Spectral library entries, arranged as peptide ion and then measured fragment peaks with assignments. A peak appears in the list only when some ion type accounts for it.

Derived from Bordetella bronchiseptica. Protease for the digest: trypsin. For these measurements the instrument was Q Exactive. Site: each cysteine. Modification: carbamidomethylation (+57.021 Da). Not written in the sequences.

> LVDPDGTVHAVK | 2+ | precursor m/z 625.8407
110.072	631	imm(H)
129.102	338	y1-H2O
130.087	196	y1-NH3
147.113	271	y1
185.165	999	a2
213.160	277	b2
246.182	65	y2
308.172	96	VHA internal
317.219	75	y3
328.188	124	b3
454.278	213	y4
462.252	144	y9++
711.415	217	y7
826.442	182	y8
923.494	345	y9
987.488	615	b10-H2O
1038.526	195	y10
Confidence: very high

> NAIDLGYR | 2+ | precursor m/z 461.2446
136.076	685	imm(Y)
158.092	999	a2
175.120	619	y1
186.088	456	b2
286.141	98	DLG internal
299.172	82	b3
321.155	86	y2-NH3
395.204	107	y3
508.289	610	y4
623.314	532	y5
736.399	282	y6
Confidence: very high